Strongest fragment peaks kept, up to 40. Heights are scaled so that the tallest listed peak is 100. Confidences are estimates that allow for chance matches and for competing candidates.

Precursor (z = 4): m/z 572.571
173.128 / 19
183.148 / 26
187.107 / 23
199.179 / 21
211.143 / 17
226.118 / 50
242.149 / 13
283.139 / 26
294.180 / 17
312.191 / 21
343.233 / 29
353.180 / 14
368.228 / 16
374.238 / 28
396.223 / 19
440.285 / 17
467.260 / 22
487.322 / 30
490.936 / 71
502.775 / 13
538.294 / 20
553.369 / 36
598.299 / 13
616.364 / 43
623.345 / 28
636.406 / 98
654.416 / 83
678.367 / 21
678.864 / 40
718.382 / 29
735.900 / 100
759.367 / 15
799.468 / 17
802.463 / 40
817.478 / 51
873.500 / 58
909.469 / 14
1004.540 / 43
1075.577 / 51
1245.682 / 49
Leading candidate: KLTPITYPQGLAMAK(cm)EIGAVK (75%); else something unlisted (25%)
Precursor neutral mass: 2286.255 Da
Assigned peaks: int PI-CO = 183.148, int PI = 211.143, int PQ = 226.118, int GLA = 242.149, int PQG = 283.139, int LTP-H2O = 294.180, int LTP = 312.191, b3+ = 343.233, y4+ = 374.238, int PQGL = 396.223, b4+ = 440.285, int PQGLA = 467.260, y5+ = 487.322, y14+++ = 490.936, y9++ = 502.775, y10++ = 538.294, b5+ = 553.369, int PQGLAM = 598.299, y6+ = 616.364, y12++ = 623.345, b6-H2O+ = 636.406, b6+ = 654.416, y13-H2O++ = 678.367, y13-NH3++ = 678.864, y14++ = 735.900, b7-H2O+ = 799.468, y7+ = 802.463, b7+ = 817.478, y8+ = 873.500, y9+ = 1004.540, y10+ = 1075.577, y12+ = 1245.682

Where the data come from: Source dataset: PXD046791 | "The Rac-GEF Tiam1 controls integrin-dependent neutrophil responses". The sample originates from Mus musculus. The sample: material: neutrophils; treatment: fMLP; bait GST-Rac1-G15A; extract: GST-Rac1-G15A pull-down, high-pH reversed-phase fractions. Proteins were proteolysed with trypsin. Measured on Orbitrap Fusion Lumos (HCD).